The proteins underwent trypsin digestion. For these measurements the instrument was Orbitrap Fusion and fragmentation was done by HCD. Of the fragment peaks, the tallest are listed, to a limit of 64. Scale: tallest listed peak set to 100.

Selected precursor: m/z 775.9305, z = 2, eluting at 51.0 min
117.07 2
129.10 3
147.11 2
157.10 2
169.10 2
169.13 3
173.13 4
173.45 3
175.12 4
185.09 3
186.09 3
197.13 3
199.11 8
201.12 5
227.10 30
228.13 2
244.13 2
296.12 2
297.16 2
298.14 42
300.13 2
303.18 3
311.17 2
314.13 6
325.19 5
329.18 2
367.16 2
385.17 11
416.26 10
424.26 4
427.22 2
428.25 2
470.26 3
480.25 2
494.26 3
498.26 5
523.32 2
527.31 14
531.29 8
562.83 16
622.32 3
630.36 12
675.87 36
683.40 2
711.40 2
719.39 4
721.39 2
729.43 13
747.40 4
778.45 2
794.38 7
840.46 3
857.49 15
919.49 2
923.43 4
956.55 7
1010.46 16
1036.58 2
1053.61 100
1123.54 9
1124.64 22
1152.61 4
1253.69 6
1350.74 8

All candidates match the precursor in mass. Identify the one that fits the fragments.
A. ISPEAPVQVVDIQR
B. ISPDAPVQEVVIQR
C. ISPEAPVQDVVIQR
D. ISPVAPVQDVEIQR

Best fit: A
Compare the matched b and y ions: 19 for A, 8 for B, 17 for C and 8 for D.

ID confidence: 99%
Fragment assignments: 157.10 [int. SP-CO], 169.10 [int. AP], 169.13 [int. PV-CO], 173.13 [a2], 175.12 [y1], 185.09 [int. SP], 197.13 [int. PV], 199.11 [int. PE-CO], 201.12 [b2], 227.10 [int. PE], 228.13 [int. VQ], 296.12 [int. SPE-H2O], 298.14 [int. PEA], 303.18 [y2], 314.13 [int. SPE], 325.19 [int. PVQ], 385.17 [int. SPEA], 416.26 [y3], 424.26 [int. PVQV], 427.22 [b4], 470.26 [a5], 480.25 [b5-H2O], 494.26 [int. PEAPV], 498.26 [b5], 523.32 [int. PVQVV], 527.31 [y9^2+], 531.29 [y4], 562.83 [y10^2+], 622.32 [int. PEAPVQ], 630.36 [y5], 675.87 [y12^2+], 719.39 [y13^2+], 729.43 [y6], 840.46 [y7-NH3], 857.49 [y7], 956.55 [y8], 1036.58 [y9-NH3], 1053.61 [y9], 1124.64 [y10], 1253.69 [y11], 1350.74 [y12]